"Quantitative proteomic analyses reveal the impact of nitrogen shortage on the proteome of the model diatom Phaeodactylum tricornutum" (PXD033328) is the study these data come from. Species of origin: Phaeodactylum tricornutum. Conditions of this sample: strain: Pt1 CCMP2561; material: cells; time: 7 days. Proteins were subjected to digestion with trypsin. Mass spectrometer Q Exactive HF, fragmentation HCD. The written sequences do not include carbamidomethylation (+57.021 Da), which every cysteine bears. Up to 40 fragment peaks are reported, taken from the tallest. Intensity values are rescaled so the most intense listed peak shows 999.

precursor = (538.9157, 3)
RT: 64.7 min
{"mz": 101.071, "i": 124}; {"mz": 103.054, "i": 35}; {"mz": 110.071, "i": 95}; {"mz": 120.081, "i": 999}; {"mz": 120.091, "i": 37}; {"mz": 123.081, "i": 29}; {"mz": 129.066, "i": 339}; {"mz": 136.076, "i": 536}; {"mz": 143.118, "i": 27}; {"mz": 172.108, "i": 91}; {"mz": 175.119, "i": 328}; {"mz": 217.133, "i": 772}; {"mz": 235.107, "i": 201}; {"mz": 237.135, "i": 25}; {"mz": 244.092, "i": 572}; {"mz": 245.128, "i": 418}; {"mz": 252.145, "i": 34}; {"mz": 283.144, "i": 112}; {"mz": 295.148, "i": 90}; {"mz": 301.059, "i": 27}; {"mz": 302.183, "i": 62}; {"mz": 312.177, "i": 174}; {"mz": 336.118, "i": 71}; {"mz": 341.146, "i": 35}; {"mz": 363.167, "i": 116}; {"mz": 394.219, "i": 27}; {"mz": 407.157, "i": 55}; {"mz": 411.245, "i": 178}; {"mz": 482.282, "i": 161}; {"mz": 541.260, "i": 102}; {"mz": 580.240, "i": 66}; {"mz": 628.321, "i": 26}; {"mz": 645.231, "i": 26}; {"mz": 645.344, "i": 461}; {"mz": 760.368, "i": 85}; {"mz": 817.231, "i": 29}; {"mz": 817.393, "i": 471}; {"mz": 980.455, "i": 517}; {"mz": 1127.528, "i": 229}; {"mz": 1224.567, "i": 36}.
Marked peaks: y1+ (175.119) | y2+ (312.177) | y3+ (411.245) | y4+ (482.282) | y5+ (645.344) | y6+ (760.368) | y7+ (817.393) | y8+ (980.455) | y9+ (1127.528) | y10+ (1224.567) | b2+ (129.066) | b3+ (244.092) | y2-NH3+ (295.148) | y3-NH3+ (394.219) | y5-NH3+ (628.321) | a2+ (101.071) | int FP-CO (217.133) | int YA (235.107) | int VH (237.135) | int FP (245.128) | int YGD (336.118) | int GDYA (407.157) | int PFYGD (580.240) | immonium H (110.071) | immonium F (120.081) | immonium Y (136.076)
Top hit: AGDFPFYGDYAVHR, 99%
Calculated mass: 1613.7263 Da; Share of listed intensity explained: 90%; Backbone bonds with an ion: 12 of 13; Species: Phaeodactylum tricornutum; Precursor neutral mass: 1613.725 Da; Order not fixed by the main ion series: A1-G2